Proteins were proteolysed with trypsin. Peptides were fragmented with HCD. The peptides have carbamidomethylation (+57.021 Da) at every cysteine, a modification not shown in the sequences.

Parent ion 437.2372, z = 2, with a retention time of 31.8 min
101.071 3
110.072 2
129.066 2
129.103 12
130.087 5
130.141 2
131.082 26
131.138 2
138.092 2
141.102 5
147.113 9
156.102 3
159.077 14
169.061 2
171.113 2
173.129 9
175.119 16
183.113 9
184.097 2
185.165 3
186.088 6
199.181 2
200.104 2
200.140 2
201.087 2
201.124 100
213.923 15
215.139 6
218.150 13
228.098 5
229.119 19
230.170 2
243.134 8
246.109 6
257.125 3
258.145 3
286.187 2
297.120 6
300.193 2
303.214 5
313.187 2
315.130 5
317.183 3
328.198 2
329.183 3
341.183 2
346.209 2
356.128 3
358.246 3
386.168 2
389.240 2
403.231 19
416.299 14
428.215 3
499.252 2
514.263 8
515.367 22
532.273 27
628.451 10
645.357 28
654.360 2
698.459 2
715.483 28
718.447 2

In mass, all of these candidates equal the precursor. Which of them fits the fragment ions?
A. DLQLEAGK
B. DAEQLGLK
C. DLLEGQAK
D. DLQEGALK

Best fit: C
The matched b and y ions number 3 for A, 1 for B, 7 for C and 3 for D.

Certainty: 99%
Peak annotations: 147.113 y1, 218.150 y2, 346.209 y3, 403.231 y4, 532.273 y5, 645.357 y6, 229.119 b2, 129.103 y1-H2O, 130.087 y1-NH3, 200.140 y2-H2O, 328.198 y3-H2O, 329.183 y3-NH3, 514.263 y5-H2O, 201.124 a2, 186.088 internal GQ, 200.104 internal QA, 215.139 internal LE-CO, 243.134 internal LE, 257.125 internal GQA, 297.120 internal EGQ-H2O, 315.130 internal EGQ, 386.168 internal EGQA, 428.215 internal LEGQ, 101.071 Q immonium